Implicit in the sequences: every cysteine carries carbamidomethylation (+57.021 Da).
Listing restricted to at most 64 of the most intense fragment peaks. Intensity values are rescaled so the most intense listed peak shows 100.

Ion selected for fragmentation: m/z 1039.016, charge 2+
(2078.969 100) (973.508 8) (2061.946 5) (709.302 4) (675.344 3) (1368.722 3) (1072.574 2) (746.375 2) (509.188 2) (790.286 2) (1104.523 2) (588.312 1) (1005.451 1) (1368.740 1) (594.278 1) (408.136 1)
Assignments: 588.312 y5+; 594.278 b5+; 675.344 y6+; 709.302 b6+; 746.375 y7+; 973.508 y10+; 1005.451 b9+; 1072.574 y11+; 1104.523 b10+; 1368.722 y14+
ID: TVTYEDPQAVGGLASALDNR, fairly high, 90%
Mods: none
Elemental formula: C88H141N25O33
Intensity explained: 20%
Bond coverage: 7 of 19
Source protein: TOM1-like protein 2 (Tom1l2, Q5SRX1)

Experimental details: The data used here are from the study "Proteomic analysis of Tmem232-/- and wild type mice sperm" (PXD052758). The biological material was derived from Mus musculus. Experimental condition: material: sperm from caudal epididymis; time: 8 weeks old; multiplexed genotypes: Tmem232 knockout and wild type. Protein cleavage by trypsin. Mass spectrometer used: timsTOF Pro. The software merged each recognised isotope cluster into one peak at charge 1.